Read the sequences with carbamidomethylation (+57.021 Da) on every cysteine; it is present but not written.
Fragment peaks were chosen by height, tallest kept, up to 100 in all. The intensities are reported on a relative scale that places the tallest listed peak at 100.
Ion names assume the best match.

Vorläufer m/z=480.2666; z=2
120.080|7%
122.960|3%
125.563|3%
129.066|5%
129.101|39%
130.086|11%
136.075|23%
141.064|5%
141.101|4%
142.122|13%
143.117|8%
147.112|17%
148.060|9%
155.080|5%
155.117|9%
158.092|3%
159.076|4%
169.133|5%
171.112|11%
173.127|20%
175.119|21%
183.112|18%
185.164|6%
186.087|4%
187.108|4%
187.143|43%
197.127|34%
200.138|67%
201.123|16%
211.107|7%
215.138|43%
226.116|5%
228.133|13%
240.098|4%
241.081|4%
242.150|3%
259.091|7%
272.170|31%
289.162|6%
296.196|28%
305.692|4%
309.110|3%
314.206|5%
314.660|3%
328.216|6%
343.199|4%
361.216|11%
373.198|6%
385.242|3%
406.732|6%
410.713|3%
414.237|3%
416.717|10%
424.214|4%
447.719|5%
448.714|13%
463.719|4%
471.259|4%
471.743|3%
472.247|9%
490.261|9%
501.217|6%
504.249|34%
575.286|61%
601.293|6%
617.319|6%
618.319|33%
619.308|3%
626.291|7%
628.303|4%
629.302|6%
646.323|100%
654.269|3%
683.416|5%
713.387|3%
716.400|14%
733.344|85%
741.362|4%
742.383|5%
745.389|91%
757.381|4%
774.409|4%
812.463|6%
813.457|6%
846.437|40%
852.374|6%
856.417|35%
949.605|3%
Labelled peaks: 175.119 y1 +R | 289.162 y3 +GG | 504.249 y5 +SQ | 575.286 y6 +A | 646.323 y7 +A | 745.389 y8 +V | 373.198 y8(2+) | 846.437 y9 +T | 215.138 b2 +IT | 314.206 b3 +V | 385.242 b4 +A | 158.092 y1-17 | 629.302 y7-17 | 314.660 y7-18(2+) | 197.127 b2-18 | 296.196 b3-18 | 187.143 a2 | 471.259 precursor-18(2+) | 141.064 int AS-18 | 143.117 int VA-28 | 159.076 int AS | 171.112 int VA | 173.127 int TV-28 | 183.112 int TV-18 | 186.087 int QG | 201.123 int TV | 242.150 int VAA
Proposed sequence: ITVAASQGGR [confident]
Mods: none
Chemical formula: C39H70N14O14
Calculated monoisotopic mass: 958.5196 Da
Cleavages seen: 7 of 9
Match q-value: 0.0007
Protein: PPM-type phosphatase domain-containing protein (ppm-1.d, Q95XK4)
Residues: 21-30
Taxon: Caenorhabditis elegans
Measured neutral mass: 958.519 Da
Order taken from the database: S6-Q7

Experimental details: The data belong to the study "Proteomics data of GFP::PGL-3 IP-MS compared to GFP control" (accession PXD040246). Organism: Caenorhabditis elegans. The sample: material: embryos; treatment: heat stress (26 °C); extract: GFP-Trap immunoprecipitation. The protease here was trypsin. MS instrument: Orbitrap Exploris 480 | fragmentation: HCD.